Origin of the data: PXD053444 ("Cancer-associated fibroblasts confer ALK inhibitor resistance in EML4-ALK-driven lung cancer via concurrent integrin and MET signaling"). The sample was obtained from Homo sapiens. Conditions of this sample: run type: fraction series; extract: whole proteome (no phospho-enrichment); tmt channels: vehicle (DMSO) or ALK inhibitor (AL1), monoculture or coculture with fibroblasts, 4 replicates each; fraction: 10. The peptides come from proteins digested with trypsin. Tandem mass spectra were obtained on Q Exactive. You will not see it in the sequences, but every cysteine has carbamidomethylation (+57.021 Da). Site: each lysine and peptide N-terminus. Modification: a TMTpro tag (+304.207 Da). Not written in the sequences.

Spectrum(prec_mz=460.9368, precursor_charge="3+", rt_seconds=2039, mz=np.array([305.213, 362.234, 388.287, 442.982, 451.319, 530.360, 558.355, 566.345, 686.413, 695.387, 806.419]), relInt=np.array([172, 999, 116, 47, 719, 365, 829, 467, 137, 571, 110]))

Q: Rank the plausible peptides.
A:
* GPVQEDK (very strong, 98%)

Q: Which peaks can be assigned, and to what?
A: 305.213: tag ion | 362.234: b1 | 451.319: y1 | 530.360: a3 | 558.355: b3 | 566.345: y2 | 686.413: b4 | 695.387: y3 | 806.419: y4-NH3

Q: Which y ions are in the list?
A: y1, y2 and y3.